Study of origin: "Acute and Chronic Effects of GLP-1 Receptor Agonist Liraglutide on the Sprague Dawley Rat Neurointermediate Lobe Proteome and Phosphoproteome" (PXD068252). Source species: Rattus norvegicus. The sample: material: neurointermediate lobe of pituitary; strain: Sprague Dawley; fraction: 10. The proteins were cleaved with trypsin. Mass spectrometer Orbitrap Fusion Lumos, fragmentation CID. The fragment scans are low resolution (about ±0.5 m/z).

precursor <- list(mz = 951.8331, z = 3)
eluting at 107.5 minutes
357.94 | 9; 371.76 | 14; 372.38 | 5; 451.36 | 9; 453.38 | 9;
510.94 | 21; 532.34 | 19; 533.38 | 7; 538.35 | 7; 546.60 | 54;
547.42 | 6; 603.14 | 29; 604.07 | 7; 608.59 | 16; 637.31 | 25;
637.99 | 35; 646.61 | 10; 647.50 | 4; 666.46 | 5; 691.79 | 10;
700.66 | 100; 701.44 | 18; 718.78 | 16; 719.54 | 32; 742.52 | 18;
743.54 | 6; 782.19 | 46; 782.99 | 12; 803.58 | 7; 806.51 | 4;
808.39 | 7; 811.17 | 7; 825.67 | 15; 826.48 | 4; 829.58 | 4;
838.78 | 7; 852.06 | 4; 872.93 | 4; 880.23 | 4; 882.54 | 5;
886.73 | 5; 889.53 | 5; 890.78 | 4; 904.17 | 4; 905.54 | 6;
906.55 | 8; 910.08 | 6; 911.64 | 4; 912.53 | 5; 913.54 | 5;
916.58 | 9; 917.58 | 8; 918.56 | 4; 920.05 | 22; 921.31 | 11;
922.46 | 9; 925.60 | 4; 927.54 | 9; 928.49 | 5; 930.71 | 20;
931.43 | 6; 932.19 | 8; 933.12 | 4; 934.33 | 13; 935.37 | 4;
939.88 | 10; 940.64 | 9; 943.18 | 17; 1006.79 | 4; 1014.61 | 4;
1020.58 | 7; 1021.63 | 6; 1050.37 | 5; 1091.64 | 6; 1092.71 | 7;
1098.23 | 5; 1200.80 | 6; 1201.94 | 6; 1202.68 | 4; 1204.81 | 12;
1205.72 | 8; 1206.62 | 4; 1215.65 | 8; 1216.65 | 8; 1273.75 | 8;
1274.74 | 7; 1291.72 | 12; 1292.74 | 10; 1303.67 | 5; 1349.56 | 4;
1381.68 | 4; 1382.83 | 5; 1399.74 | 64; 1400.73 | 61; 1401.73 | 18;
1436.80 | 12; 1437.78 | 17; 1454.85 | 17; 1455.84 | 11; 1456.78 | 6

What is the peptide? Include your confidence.
[TMTpro]-INPIYDALSYPSPSDSYQSK[TMTpro] (confidence 0.99)

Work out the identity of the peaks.
451.36 -> y1; 538.35 -> y2; 666.46 -> y3; 829.58 -> y4; 916.58 -> y5; 1215.65 -> y8; 608.59 -> y8^2+; 1399.74 -> y10; 700.66 -> y10^2+; 782.19 -> y11^2+; 825.67 -> y12^2+; 532.34 -> b2; 742.52 -> b4; 905.54 -> b5; 1020.58 -> b6; 510.94 -> b6^2+; 1091.64 -> b7; 546.60 -> b7^2+; 1204.81 -> b8; 1291.72 -> b9; 646.61 -> b9^2+; 1454.85 -> b10; 1273.75 -> b9-H2O; 1436.80 -> b10-H2O; 533.38 -> b2 13C; 743.54 -> b4 13C; 1205.72 -> b8 13C; 1292.74 -> b9 13C; 1400.73 -> y10 13C; 1455.84 -> b10 13C

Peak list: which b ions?
b2, b4, b5, b6, b7, b8, b9 and b10.